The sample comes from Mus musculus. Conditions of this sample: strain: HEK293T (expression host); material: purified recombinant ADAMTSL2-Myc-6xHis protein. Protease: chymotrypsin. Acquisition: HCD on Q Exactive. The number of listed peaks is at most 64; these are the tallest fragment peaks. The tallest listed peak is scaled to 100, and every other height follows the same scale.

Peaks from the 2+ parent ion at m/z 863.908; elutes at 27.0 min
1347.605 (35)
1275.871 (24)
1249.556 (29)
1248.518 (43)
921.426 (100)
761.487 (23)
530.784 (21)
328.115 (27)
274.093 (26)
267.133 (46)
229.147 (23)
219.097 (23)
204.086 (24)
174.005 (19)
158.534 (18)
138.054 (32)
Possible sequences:
- GGFDSTKDLPDDVITF, fairly high, 90%
PTMs: none | Calculated monoisotopic mass: 1725.8097 Da | Matched intensity: 49% | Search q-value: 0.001 | Measured neutral mass: 1725.801 Da | Residues whose order the peaks leave open: G1-L9, P10-D12, T15-F16
Fragment annotation: 267.133 y2+; 328.115 internal-PDD; 921.426 b9+; 1248.518 b12+; 1347.605 b13+